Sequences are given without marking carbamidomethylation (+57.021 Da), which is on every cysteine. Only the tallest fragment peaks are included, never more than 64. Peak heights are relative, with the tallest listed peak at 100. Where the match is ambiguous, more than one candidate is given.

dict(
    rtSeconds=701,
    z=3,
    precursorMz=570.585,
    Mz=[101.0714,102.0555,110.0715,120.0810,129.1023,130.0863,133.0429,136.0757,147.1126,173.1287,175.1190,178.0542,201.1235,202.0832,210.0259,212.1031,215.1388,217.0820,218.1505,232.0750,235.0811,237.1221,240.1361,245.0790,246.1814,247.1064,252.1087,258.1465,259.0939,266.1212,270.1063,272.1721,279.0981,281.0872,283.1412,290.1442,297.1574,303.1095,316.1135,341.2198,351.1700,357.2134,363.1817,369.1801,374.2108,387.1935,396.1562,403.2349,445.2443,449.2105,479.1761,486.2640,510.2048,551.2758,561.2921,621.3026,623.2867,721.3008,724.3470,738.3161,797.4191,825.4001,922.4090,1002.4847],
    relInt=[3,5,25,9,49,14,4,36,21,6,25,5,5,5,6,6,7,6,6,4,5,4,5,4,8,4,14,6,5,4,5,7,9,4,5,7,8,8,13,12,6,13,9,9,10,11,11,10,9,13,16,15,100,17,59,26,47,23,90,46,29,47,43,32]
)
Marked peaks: {"102.06": "E immonium", "110.07": "H immonium", "129.10": "y1-H2O", "130.09": "y1-NH3", "136.08": "Y immonium", "147.11": "y1", "202.08": "internal-SN", "235.08": "b2-NH3", "246.18": "y2", "252.11": "b2", "259.09": "internal-EE", "316.11": "internal-GEE", "357.21": "y3-H2O", "396.16": "b4", "479.18": "internal-YGEE", "510.20": "b5", "561.29": "y5", "623.29": "b6", "721.30": "b7-NH3", "724.35": "y6", "738.32": "b7", "825.40": "y7"}
Sequence: HNGSNLDM(+15.99)TYGEEVK 0.99
Backbone bonds with an ion: 10 of 14
Measured neutral mass: 1708.733 Da
Order not fixed by the main ion series: H1-N2, G3-S4, G11-E13

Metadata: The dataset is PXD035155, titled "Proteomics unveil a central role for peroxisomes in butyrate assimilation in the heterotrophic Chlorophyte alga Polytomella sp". Sample source (organism): Polytomella sp. SAG 198.80. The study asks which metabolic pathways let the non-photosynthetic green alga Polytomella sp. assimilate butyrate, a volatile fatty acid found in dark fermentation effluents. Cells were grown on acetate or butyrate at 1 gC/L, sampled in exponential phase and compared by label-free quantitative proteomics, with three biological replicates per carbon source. Recorded for this sample: strain: SAG 198.80; material: cells; medium: HBP medium with butyrate (1 gC/L); time: exponential growth phase. Protein digestion was performed with trypsin. MS/MS acquired on Q Exactive HF.